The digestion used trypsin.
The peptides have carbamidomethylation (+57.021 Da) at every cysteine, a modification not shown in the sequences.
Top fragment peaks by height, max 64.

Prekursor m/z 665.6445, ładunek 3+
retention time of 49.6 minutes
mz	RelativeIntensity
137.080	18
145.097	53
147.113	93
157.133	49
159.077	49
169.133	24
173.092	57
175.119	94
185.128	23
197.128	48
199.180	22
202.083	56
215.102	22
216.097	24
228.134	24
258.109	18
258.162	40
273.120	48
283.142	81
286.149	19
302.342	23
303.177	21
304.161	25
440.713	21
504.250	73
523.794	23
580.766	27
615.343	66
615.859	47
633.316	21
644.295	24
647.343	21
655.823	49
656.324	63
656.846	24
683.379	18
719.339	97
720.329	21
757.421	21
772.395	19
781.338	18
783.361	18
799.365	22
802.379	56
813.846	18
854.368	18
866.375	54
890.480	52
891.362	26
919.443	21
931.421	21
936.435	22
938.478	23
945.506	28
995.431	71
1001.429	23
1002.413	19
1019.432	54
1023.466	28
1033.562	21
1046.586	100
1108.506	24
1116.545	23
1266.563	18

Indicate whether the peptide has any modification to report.
Yes, it bears oxidation on M14.

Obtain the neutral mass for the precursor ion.
The calculation (m/z − 1.00728) × 3 returns 1993.912 Da.

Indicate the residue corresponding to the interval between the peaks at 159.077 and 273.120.
gap=114.043; residue=asparagine (N); residue mass=114.043

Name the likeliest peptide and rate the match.
ASNAGGVATSALEM[Oxidation]SQNSQR
Certainty: 0.99

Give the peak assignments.
159.077 b2, 175.119 y1, 228.134 internal-GVA, 273.120 b3, 286.149 y2-NH3, 303.177 y2, 504.250 y4, 719.339 y6, 799.365 b10-NH3, 802.379 y7-CH4SO, 866.375 y7, 931.421 y8-CH4SO, 995.431 y8, 1108.506 y9, 1266.563 y11

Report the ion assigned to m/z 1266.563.
Peak at m/z 1266.563, assigned y11: the last 11 residues (SALEMSQNSQR), charge 1+.

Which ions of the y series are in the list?
y1, y2, y4, y6, y7, y8, y9 and y11.